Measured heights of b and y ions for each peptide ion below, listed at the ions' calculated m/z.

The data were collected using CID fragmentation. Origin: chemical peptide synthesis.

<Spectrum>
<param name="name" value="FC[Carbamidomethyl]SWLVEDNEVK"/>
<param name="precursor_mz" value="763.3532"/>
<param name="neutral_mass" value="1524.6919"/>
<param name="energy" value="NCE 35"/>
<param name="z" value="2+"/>
<masses>246.181 308.106 367.172 375.224 395.138 473.248 489.267 566.288 581.218 604.294 609.804 689.819 694.302 733.336 793.370 832.405 922.413 945.489 1037.440 1131.568 1151.483 1218.600 1280.525 1378.631 1379.594</masses>
<heights>41 264 2 14 90 8 121 10 78 291 13 81 248 971 269 1000 93 619 80 309 34 908 52 7 104</heights>
<annotation>"y2" "b2" "y6 2+" "y3" "b3" "y8 2+" "y4" "y9 2+" "b4" "y5" "y10 2+" "y11 2+" "b5" "y6" "b6" "y7" "b7" "y8" "b8" "y9" "b9" "y10" "b10" "y11" "b11"</annotation>
</Spectrum>

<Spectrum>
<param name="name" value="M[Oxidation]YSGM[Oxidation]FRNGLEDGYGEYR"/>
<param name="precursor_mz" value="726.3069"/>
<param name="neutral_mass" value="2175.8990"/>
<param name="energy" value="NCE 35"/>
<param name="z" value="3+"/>
<masses>234.116 311.106 338.182 344.158 398.138 430.183 453.186 455.159 467.225 494.704 510.207 524.246 538.718 551.246 595.260 602.195 659.781 687.310 714.829 717.295 744.331 745.806 749.263 788.363 827.337 859.358 861.881 890.391 905.364 920.369 933.907 988.401 1001.901 1015.439 1076.429 1101.485 1158.506 1189.513 1272.549 1433.582 1710.689</masses>
<heights>6 149 139 7 52 9 27 26 47 30 81 219 35 14 114 56 102 129 196 532 191 90 31 98 91 240 54 394 39 66 1000 220 24 131 30 21 22 25 9 1 2</heights>
<annotation>"y3 2+" "b2" "y2" "y5 2+" "b3" "y7 2+" "b7 2+" "b4" "y3" "y8 2+" "b8 2+" "y4" "b9 2+" "y9 2+" "b10 2+" "b5" "b11 2+" "y5" "y12 2+" "b12 2+" "y6" "b13 2+" "b6" "y13 2+" "b14 2+" "y7" "y14 2+" "y15 2+" "b7" "b16 2+" "y16 2+" "y8" "b17 2+" "y17 2+" "b9" "y9" "y10" "b10" "y11" "b12" "b15"</annotation>
</Spectrum>

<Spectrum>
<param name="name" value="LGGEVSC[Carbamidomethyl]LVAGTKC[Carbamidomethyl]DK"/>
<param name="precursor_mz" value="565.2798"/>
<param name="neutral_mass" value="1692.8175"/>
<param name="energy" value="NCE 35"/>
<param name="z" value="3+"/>
<masses>171.113 228.134 262.140 326.160 354.671 357.177 390.189 422.170 439.724 456.245 496.266 543.277 550.265 576.281 619.797 636.834 651.313 669.331 703.308 708.334 716.850 733.853 762.363 774.363 779.372 790.874 816.392 878.440 915.460 986.498 991.524 1043.519 1144.567 1151.555 1238.587 1272.662</masses>
<heights>26 17 2 3 7 52 13 5 10 38 10 13 15 33 505 1 6 505 7 24 3 99 808 12 21 1000 10 8 7 1 1 1 1 1 1 1</heights>
<annotation>"b2" "b3" "y2" "y5 2+" "y6 2+" "b4" "y7 2+" "y3" "y8 2+" "b5" "y9 2+" "b6" "y4" "y10 2+" "y11 2+" "b13 2+" "y5" "y12 2+" "b7" "y6" "b14 2+" "y13 2+" "y14 2+" "b15 2+" "y7" "y15 2+" "b8" "y8" "b9" "b10" "y9" "b11" "b12" "y10" "y11" "b13"</annotation>
</Spectrum>

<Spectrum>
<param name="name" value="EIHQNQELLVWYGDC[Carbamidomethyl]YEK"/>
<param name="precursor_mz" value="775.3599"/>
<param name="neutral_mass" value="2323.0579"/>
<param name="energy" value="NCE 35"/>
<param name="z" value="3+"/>
<masses>243.134 254.629 276.155 311.651 375.680 380.193 386.153 439.219 440.201 467.684 508.251 553.285 560.724 599.249 602.820 610.258 622.294 666.800 695.859 714.276 750.353 787.863 805.902 851.893 863.415 879.396 934.361 943.431 972.943 992.480 1024.962 1041.473 1089.484 1098.015 1105.564 1120.440 1204.632 1219.509 1332.593 1390.711</masses>
<heights>49 8 62 20 29 28 25 130 37 17 39 601 473 591 476 181 51 121 742 393 94 52 148 18 78 105 1000 178 25 194 209 21 669 14 459 870 486 211 16 13</heights>
<annotation>"b2" "b4 2+" "y2" "b5 2+" "b6 2+" "b3" "y6 2+" "y3" "b7 2+" "y7 2+" "b4" "b9 2+" "y8 2+" "y4" "b10 2+" "y9 2+" "b5" "y10 2+" "b11 2+" "y5" "b6" "y12 2+" "b13 2+" "y13 2+" "b14 2+" "b7" "y7" "b15 2+" "y15 2+" "b8" "b16 2+" "y16 2+" "b17 2+" "y17 2+" "b9" "y8" "b10" "y9" "y10" "b11"</annotation>
</Spectrum>